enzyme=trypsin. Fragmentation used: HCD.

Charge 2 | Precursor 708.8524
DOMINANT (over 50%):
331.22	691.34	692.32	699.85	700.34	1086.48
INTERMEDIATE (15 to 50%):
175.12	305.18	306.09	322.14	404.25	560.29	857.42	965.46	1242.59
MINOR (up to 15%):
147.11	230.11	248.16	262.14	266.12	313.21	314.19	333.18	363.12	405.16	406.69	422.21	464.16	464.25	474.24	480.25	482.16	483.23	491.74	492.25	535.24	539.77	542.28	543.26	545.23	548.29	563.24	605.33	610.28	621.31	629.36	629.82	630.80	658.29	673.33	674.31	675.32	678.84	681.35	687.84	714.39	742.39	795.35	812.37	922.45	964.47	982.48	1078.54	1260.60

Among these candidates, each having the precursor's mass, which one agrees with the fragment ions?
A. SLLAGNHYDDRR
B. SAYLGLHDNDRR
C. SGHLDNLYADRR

B - SAYLGLHDNDRR. The matched b and y ions number 4 for A, 17 for B and 4 for C.

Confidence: confident, 99%
Peak labels: 175.12: y1, 313.21: y2-H2O, 314.19: y2-NH3, 322.14: b3, 331.22: y2, 406.69: y6^2+, 464.25: a5, 474.24: b5-H2O, 482.16: internal HDND, 483.23: y8-NH3^2+, 491.74: y8^2+, 492.25: b5, 535.24: b10-NH3^2+, 539.77: y9-NH3^2+, 542.28: y4-H2O, 543.26: y4-NH3, 548.29: y9^2+, 560.29: y4, 605.33: b6, 621.31: y10-NH3^2+, 629.82: y10^2+, 658.29: y5-NH3, 675.32: y5, 699.85: precursor-H2O^2+, 700.34: precursor-NH3^2+, 714.39: a7, 742.39: b7, 795.35: y6-NH3, 812.37: y6, 857.42: b8, 964.47: y8-H2O, 965.46: y8-NH3, 982.48: y8, 1078.54: y9-NH3, 1086.48: b10, 1242.59: b11